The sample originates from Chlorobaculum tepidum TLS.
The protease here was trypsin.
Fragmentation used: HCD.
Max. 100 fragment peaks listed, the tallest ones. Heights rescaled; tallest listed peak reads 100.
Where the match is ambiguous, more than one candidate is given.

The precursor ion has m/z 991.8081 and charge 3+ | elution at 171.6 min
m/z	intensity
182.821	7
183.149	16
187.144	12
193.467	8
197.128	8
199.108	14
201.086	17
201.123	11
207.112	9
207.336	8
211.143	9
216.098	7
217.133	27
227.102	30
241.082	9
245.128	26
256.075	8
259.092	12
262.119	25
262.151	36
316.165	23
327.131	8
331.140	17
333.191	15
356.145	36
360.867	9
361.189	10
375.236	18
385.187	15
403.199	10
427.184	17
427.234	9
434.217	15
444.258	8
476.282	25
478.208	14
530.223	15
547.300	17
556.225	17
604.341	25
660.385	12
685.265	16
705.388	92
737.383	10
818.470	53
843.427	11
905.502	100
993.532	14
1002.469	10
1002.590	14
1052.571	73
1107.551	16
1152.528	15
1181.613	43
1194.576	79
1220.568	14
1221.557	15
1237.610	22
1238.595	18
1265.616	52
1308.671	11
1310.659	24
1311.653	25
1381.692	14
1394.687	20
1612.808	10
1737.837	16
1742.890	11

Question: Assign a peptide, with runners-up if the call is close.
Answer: GGFVSFLNETNAPEEAEEFSITQTISR (almost certain)

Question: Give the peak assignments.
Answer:
* 199.108 = internal PE-CO
* 201.086 = internal EA
* 201.123 = internal SI
* 216.098 = internal TN
* 227.102 = internal PE
* 241.082 = internal EE-H2O
* 259.092 = internal EE
* 262.119 = b3
* 262.151 = y2
* 333.191 = a4
* 356.145 = internal PEE
* 361.189 = b4
* 375.236 = y3
* 427.184 = internal APEE
* 476.282 = y4
* 556.225 = internal PEEAE
* 604.341 = y5
* 685.265 = internal PEEAEE
* 705.388 = y6
* 818.470 = y7
* 905.502 = y8
* 1052.571 = y9
* 1181.613 = y10
* 1220.568 = b12-NH3
* 1310.659 = y11
* 1311.653 = y11 13C
* 1381.692 = y12
Probable co-eluting peptide: LTAWELEHDGIPFASISDSSSAILMQR, 3+, precursor 992.16. Ions: y3 434.217, y4 547.300, y5 660.385, b7 843.427, y10 1107.551, b10 1152.528, y11 1194.576, b11 1265.616, y13 1394.687, y15 1612.808